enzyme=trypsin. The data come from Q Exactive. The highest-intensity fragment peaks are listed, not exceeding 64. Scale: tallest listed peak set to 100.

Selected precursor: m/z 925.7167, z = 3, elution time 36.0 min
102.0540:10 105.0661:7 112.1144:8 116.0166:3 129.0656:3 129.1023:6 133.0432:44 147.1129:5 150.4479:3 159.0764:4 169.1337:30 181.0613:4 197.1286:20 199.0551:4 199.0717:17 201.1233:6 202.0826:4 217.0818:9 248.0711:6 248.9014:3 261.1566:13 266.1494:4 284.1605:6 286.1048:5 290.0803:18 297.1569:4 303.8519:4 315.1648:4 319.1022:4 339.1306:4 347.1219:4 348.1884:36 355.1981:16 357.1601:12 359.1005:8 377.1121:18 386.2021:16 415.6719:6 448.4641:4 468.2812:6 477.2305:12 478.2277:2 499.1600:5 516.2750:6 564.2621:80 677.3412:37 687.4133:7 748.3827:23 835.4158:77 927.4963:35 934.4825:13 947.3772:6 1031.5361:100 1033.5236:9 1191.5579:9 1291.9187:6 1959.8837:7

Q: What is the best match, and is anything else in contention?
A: ISNAC(cam)TNC(cam)ASC(cam)ESEC(cam)PVSAISESGGK
Match confidence: 0.99
Not ruled out: n/a

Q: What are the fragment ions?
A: [(102.05, "immonium E"), (129.10, "y1-H2O"), (133.04, "immonium C(cam)"), (147.11, "y1"), (159.08, "AS internal"), (169.13, "PV-CO internal"), (197.13, "PV internal"), (199.07, "ES-H2O internal"), (201.12, "b2"), (202.08, "SN internal"), (217.08, "ES internal"), (248.07, "SC(cam) internal"), (261.16, "y3"), (266.15, "PVS-H2O internal"), (284.16, "PVS internal"), (290.08, "C(cam)E internal"), (297.16, "b3-H2O"), (315.16, "b3"), (348.19, "y4"), (355.20, "PVSA internal"), (357.16, "C(cam)PV internal"), (359.10, "SC(cam)E-H2O internal"), (377.11, "SC(cam)E internal"), (386.20, "b4"), (468.28, "PVSAI internal"), (477.23, "y5"), (516.28, "y11++"), (564.26, "y6"), (677.34, "y7"), (748.38, "y8"), (835.42, "y9"), (934.48, "y10"), (1031.54, "y11"), (1191.56, "y12")]

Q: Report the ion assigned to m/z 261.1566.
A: What appears at m/z 261.1566 is y3, namely the last 3 residues (GGK), charge 1+.

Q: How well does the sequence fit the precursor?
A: The expected m/z is 925.7157, making the error +1.1 ppm.